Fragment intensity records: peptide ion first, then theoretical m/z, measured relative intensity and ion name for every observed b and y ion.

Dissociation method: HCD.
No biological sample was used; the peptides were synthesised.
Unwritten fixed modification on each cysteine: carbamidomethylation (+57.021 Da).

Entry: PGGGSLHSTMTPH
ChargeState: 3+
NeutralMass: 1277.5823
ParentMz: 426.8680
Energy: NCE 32
peaks:
  155.0815: 11  # b2
  156.0768: 75  # y1
  212.1030: 6  # b3
  243.1125: 2  # y4^2
  253.1295: 100  # y2
  269.1244: 12  # b4
  303.6534: 22  # b7^2
  347.1694: 5  # b8^2
  354.1772: 12  # y3
  356.1565: 11  # b5
  397.6932: 8  # b9^2
  405.6818: 17  # y7^2
  469.2405: 11  # b6
  485.2177: 4  # y4
  505.7398: 3  # y9^2
  534.2505: 7  # y10^2
  562.7613: 6  # y11^2
  586.2654: 7  # y5
  591.2720: 17  # y12^2
  606.2994: 4  # b7
  673.2974: 18  # y6
  810.3563: 11  # y7

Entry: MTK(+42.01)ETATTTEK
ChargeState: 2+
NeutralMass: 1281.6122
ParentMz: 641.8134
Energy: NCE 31
peaks:
  147.1128: 22  # y1
  233.0954: 22  # b2
  276.1554: 11  # y2
  377.2031: 23  # y3
  403.2010: 20  # b3
  478.2508: 24  # y4
  525.7693: 38  # y9^2
  532.2436: 11  # b4
  576.2932: 30  # y10^2
  579.2985: 30  # y5
  650.3356: 29  # y6
  751.3832: 88  # y7
  880.4258: 100  # y8
  1050.5314: 55  # y9
  1151.5790: 19  # y10

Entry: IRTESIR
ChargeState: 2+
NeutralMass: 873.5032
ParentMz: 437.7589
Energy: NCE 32
peaks:
  175.1190: 78  # y1
  270.1924: 9  # b2
  288.2030: 6  # y2
  375.2350: 28  # y3
  381.2169: 23  # y6^2
  500.2827: 20  # b4
  504.2776: 14  # y4
  587.3148: 65  # b5
  605.3253: 100  # y5
  700.3988: 31  # b6

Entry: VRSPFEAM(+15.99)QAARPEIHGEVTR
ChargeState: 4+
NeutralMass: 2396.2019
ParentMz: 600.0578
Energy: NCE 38
peaks:
  172.1080: 5  # b3^2
  175.1190: 29  # y1
  256.1768: 9  # b2
  276.1666: 4  # y2
  294.1686: 1  # b5^2
  343.2088: 14  # b3
  349.6826: 43  # y6^2
  358.6899: 5  # b6^2
  375.2350: 17  # y3
  394.2085: 6  # b7^2
  406.2247: 9  # y7^2
  467.7262: 2  # b8^2
  504.2776: 11  # y4
  519.2723: 10  # y9^2
  561.2991: 100  # y5
  587.3300: 31  # b5
  597.3229: 4  # y10^2
  632.8415: 18  # y11^2
  653.3231: 4  # y17^3
  668.3600: 48  # y12^2
  680.8431: 3  # b12^2
  698.3580: 22  # y6
  716.3726: 54  # b6
  729.3695: 2  # b13^2
  732.3893: 45  # y13^2
  787.4097: 26  # b7
  793.8908: 31  # b14^2
  805.9070: 6  # y14^2
  811.4421: 6  # y7
  841.4256: 4  # y15^2
  850.4329: 11  # b15^2
  905.9468: 2  # y16^2
  934.4451: 4  # b8
  940.4847: 2  # y8
  947.4730: 2  # b17^2
  979.4811: 2  # y17^2
  1037.5375: 15  # y9

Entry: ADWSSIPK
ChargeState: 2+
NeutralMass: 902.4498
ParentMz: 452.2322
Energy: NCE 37
peaks:
  147.1128: 13  # y1
  187.0713: 10  # b2
  244.1656: 100  # y2
  357.2496: 4  # y3
  373.1506: 1  # b3
  444.2816: 4  # y4
  531.3137: 19  # y5
  717.3930: 6  # y6
  832.4199: 1  # y7

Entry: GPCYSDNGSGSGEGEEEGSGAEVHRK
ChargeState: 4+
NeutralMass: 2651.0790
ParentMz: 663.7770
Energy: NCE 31
peaks:
  155.0815: 7  # b2
  303.2139: 3  # y2
  315.1122: 28  # b3
  440.2728: 7  # y3
  470.7516: 21  # y9^2
  478.1755: 15  # b4
  535.2729: 7  # y10^2
  539.3412: 6  # y4
  599.7942: 30  # y11^2
  664.3155: 39  # y12^2
  668.3839: 6  # y5
  680.2344: 15  # b6
  692.8262: 100  # y13^2
  757.3475: 29  # y14^2
  785.8582: 61  # y15^2
  796.4424: 7  # y7
  829.3743: 36  # y16^2
  851.2988: 5  # b8
  857.8850: 79  # y17^2
  901.4010: 14  # y18^2
  929.9117: 6  # y19^2
  940.4959: 13  # y9
  1069.5385: 5  # y10
  1198.5811: 5  # y11

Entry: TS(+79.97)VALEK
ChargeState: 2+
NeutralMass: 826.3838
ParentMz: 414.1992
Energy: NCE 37
peaks:
  147.1128: 74  # y1
  269.0533: 6  # b2
  276.1554: 68  # y2
  368.1217: 2  # b3
  389.2395: 45  # y3
  439.1588: 2  # b4
  460.2766: 100  # y4
  559.3450: 8  # y5

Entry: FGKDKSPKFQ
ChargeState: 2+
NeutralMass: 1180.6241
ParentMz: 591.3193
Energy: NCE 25
peaks:
  147.0764: 52  # y1
  294.1448: 52  # y2
  333.1921: 12  # b3
  444.7505: 20  # b8^2
  448.2191: 32  # b4
  489.2744: 38  # y8^2
  517.7851: 34  # y9^2
  518.2847: 100  # b9^2
  519.2925: 43  # y4
  576.3140: 27  # b5
  606.3246: 43  # y5
  663.3461: 36  # b6
  734.4196: 32  # y6
  849.4465: 51  # y7
  888.4938: 44  # b8
  1035.5621: 33  # b9

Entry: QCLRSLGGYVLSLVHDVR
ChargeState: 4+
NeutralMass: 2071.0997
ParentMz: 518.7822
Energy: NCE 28
peaks:
  175.1190: 8  # y1
  263.6403: 32  # y4^2
  274.1874: 22  # y2
  289.0965: 5  # b2
  313.1745: 14  # y5^2
  369.7165: 10  # y6^2
  389.2143: 20  # y3
  400.8960: 3  # y10^3
  413.2325: 43  # y7^2
  469.7745: 66  # y8^2
  518.2557: 21  # b9^2
  519.3087: 100  # y9^2
  526.2732: 70  # y4
  557.6494: 8  # y15^3
  567.7899: 8  # b10^2
  595.3441: 22  # y16^3
  600.3138: 3  # b16^3
  600.8404: 12  # y10^2
  624.3319: 2  # b11^2
  625.3416: 44  # y5
  648.6876: 11  # y17^3
  657.8619: 55  # y12^2
  738.4257: 16  # y6
  758.3978: 3  # b6
  815.4193: 2  # b7
  825.4577: 47  # y7
  872.4407: 3  # b8
  938.5418: 19  # y8
  1035.5040: 5  # b9
  1134.5724: 2  # b10

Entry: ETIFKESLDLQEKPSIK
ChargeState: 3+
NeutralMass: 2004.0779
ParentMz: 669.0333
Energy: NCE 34
peaks:
  147.1128: 37  # y1
  231.0975: 29  # b2
  260.1969: 12  # y2
  286.6920: 1  # y5^2
  344.1816: 12  # b3
  347.2289: 10  # y3
  415.2425: 3  # y7^2
  444.2816: 100  # y4
  471.7846: 19  # y8^2
  491.2500: 4  # b4
  529.2980: 5  # y9^2
  572.3766: 31  # y5
  585.8401: 2  # y10^2
  619.3450: 3  # b5
  629.3561: 7  # y11^2
  693.8774: 10  # y12^2
  701.4192: 39  # y6
  748.3876: 7  # b6
  757.9249: 19  # y13^2
  781.4091: 1  # b13^2
  829.4778: 24  # y7
  831.4590: 17  # y14^2
  835.4196: 5  # b7
  888.0011: 4  # y15^2
  942.5618: 12  # y8
  948.5037: 2  # b8
  1057.5887: 13  # y9
  1063.5306: 14  # b9
  1170.6729: 2  # y10
  1176.6146: 3  # b10
  1257.7048: 7  # y11
  1386.7474: 7  # y12
  1433.7158: 1  # b12

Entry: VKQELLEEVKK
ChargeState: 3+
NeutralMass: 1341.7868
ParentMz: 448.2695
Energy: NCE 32
peaks:
  147.1128: 25  # y1
  187.6417: 2  # y3^2
  228.1707: 34  # b2
  252.1630: 1  # y4^2
  275.2078: 43  # y2
  299.6816: 8  # b5^2
  316.6843: 4  # y5^2
  356.2292: 11  # b3
  373.2263: 11  # y6^2
  374.2762: 31  # y3
  429.7684: 5  # y7^2
  485.2718: 29  # b4
  494.2897: 1  # y8^2
  503.3188: 42  # y4
  558.3190: 7  # y9^2
  598.3559: 41  # b5
  622.3665: 30  # y10^2
  632.3614: 100  # y5
  711.4399: 8  # b6
  745.4454: 41  # y6
  840.4825: 3  # b7
  858.5295: 15  # y7
  969.5251: 7  # b8
  987.5721: 10  # y8
  1115.6306: 4  # y9